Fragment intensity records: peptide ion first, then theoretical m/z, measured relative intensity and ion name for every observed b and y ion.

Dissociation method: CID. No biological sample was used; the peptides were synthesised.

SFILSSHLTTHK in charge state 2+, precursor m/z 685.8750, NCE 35
235.108 , 2491 b2
284.172 , 413 y2
348.192 , 3198 b3
368.709 , 228 y6^2
385.219 , 790 y3
412.225 , 214 y7^2
443.245 , 269 b8^2
455.741 , 627 y8^2
461.276 , 723 b4
486.267 , 2429 y4
512.283 , 3015 y9^2
544.293 , 57 b10^2
548.308 , 441 b5
568.825 , 5200 y10^2
599.351 , 2312 y5
612.822 , 1831 b11^2
635.340 , 143 b6
642.359 , 711 y11^2
736.410 , 2462 y6
772.399 , 952 b7
823.442 , 3957 y7
885.483 , 2724 b8
910.474 , 9999 y8
986.531 , 1529 b9
1023.558 , 5624 y9
1087.578 , 1013 b10
1136.642 , 1143 y10
1224.637 , 1012 b11
1283.711 , 6 y11

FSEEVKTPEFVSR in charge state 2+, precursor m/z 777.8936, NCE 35
235.108 , 253 b2
262.151 , 212 y2
361.219 , 162 y3
364.150 , 355 b3
367.695 , 48 y6^2
411.206 , 14 b7^2
418.219 , 152 y7^2
482.267 , 207 y8^2
493.193 , 1623 b4
508.288 , 1656 y4
524.253 , 34 b9^2
531.801 , 159 y9^2
592.261 , 1798 b5
596.322 , 489 y10^2
637.330 , 193 y5
647.322 , 1011 b11^2
660.843 , 910 y11^2
704.359 , 750 y12^2
720.356 , 614 b6
734.383 , 9765 y6
821.404 , 3071 b7
835.431 , 9999 y7
918.457 , 52 b8
963.526 , 8324 y8
1047.499 , 688 b9
1062.594 , 3401 y9
1191.637 , 501 y10
1194.568 , 164 b10
1293.636 , 468 b11
1320.679 , 217 y11
1380.668 , 174 b12
1407.711 , 82 y12

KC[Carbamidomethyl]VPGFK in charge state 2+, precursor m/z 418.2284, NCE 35
147.113 , 1029 y1
224.631 , 15 y4^2
243.131 , 50 b4^2
274.166 , 66 y5^2
289.133 , 361 b2
294.181 , 365 y2
345.176 , 187 b6^2
351.203 , 330 y3
354.181 , 294 y6^2
388.201 , 1200 b3
448.255 , 3974 y4
485.254 , 115 b4
542.276 , 504 b5
547.324 , 2097 y5
689.344 , 3237 b6
707.354 , 9999 y6

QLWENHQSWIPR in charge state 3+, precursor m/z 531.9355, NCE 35
175.119 , 250 y1
193.132 , 66 y3^2
242.150 , 550 b2
272.172 , 2605 y2
286.171 , 197 y4^2
329.687 , 279 y5^2
385.256 , 4062 y3
393.716 , 872 y6^2
404.690 , 288 b6^2
428.229 , 384 b3
462.246 , 1416 y7^2
468.720 , 422 b7^2
512.236 , 666 b8^2
519.267 , 9408 y8^2
557.272 , 196 b4
571.335 , 2824 y4
583.789 , 8647 y9^2
605.275 , 133 b9^2
658.367 , 2483 y5
661.817 , 148 b10^2
671.315 , 191 b5
676.828 , 9999 y10^2
710.344 , 112 b11^2
733.370 , 396 y11^2
786.426 , 674 y6
808.374 , 281 b6
923.485 , 18 y7
936.432 , 24 b7
1023.464 , 32 b8

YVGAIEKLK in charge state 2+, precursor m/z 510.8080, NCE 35
147.113 , 53 y1
259.171 , 11 y4^2
260.197 , 141 y2
263.139 , 1691 b2
315.713 , 96 y5^2
320.160 , 431 b3
379.742 , 1285 y7^2
381.213 , 26 b7^2
388.292 , 532 y3
391.198 , 427 b4
429.276 , 529 y8^2
437.755 , 4 b8^2
504.282 , 152 b5
517.334 , 474 y4
630.419 , 1333 y5
633.324 , 271 b6
701.456 , 376 y6
758.477 , 9999 y7
761.419 , 131 b7
857.545 , 304 y8
874.503 , 504 b8

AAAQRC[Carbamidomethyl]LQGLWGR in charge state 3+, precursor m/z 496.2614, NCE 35
143.081 , 219 b2
175.119 , 63 y1
209.614 , 56 y3^2
214.119 , 337 b3
232.140 , 727 y2
249.643 , 83 b5^2
266.156 , 289 y4^2
294.666 , 124 y5^2
329.658 , 293 b6^2
342.177 , 323 b4
358.696 , 669 y6^2
386.200 , 2353 b7^2
415.238 , 1146 y7^2
418.220 , 4445 y3
450.229 , 5063 b8^2
478.740 , 2253 b9^2
498.278 , 20 b5
531.304 , 1175 y4
535.282 , 1437 b10^2
573.303 , 2246 y9^2
588.325 , 8554 y5
628.322 , 1249 b11^2
637.333 , 3545 y10^2
656.833 , 272 b12^2
658.309 , 434 b6
672.851 , 9999 y11^2
708.370 , 820 y12^2
716.384 , 2727 y6
771.393 , 830 b7
829.468 , 183 y7
899.452 , 139 b8
956.473 , 186 b9
989.499 , 33 y8
1069.557 , 60 b10
1145.600 , 6 y9

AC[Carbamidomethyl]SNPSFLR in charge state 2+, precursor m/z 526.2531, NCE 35
175.119 , 448 y1
232.075 , 3278 b2
288.203 , 1466 y2
310.182 , 269 y5^2
319.107 , 710 b3
367.203 , 19 y6^2
410.719 , 99 y7^2
433.150 , 2136 b4
435.271 , 751 y3
490.735 , 1297 y8^2
522.303 , 174 y4
617.235 , 282 b6
619.356 , 7685 y5
733.399 , 2213 y6
764.303 , 373 b7
820.431 , 9999 y7
877.387 , 582 b8
980.462 , 8 y8